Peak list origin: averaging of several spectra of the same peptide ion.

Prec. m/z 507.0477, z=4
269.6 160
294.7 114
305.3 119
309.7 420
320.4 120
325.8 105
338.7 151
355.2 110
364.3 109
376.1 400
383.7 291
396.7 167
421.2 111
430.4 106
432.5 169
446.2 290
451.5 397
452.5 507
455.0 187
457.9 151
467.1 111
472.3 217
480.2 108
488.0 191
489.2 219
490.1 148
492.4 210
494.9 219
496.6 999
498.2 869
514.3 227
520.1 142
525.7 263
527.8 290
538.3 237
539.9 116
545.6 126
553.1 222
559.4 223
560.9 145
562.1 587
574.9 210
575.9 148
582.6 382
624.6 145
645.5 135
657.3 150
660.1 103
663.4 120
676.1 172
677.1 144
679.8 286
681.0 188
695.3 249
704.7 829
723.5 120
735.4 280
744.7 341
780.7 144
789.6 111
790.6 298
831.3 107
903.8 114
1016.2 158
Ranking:
#1 (+304.21)-AEIGDLITQLESK(+304.21): 0.99
Modified residues: an iTRAQ 8-plex tag on the N-terminus and an iTRAQ 8-plex tag on K13; Organism: Arabidopsis thaliana; Residues whose order the peaks leave open: E2-I3, I7-T8
Ion assignments: 309.7 = b3 2+, 376.1 = b1, 451.5 = y1, 452.5 = b6 2+, 455.0 = y5 2+, 538.3 = y2, 559.4 = b8 2+, 562.1 = y7 2+, 676.1 = y9 2+, 679.8 = b10 2+, 704.7 = y10 2+, 744.7 = b11 2+, 780.7 = y4, 790.6 = b5

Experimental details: Sample origin: Arabidopsis thaliana. Fragmentation used: CID. Fragment masses are of low resolution, good to about 0.5 m/z.